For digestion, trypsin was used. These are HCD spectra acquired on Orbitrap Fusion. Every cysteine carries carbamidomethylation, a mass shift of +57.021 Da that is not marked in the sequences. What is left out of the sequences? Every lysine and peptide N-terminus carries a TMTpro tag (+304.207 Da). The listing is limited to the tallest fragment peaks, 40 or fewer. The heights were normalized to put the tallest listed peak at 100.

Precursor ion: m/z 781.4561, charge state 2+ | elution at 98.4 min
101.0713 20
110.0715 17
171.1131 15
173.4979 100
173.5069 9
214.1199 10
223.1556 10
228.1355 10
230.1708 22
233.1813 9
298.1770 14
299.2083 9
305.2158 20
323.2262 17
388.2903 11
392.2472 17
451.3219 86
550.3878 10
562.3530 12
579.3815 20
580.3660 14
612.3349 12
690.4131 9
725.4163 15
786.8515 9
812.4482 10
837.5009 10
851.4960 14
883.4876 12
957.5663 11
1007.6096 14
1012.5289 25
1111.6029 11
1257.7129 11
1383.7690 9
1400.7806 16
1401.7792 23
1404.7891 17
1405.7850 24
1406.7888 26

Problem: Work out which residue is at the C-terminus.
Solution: It is lysine (K).

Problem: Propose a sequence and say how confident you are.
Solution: SYGLSAEVK
Probability correct: 99%

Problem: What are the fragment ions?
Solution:
cleaved tag: 305.2158
b1: 392.2472
y1: 451.3219
y2: 550.3878
b3: 612.3349
b4: 725.4163
b5: 812.4482
y5: 837.5009
b6: 883.4876
y7: 1007.6096
b7: 1012.5289
b8: 1111.6029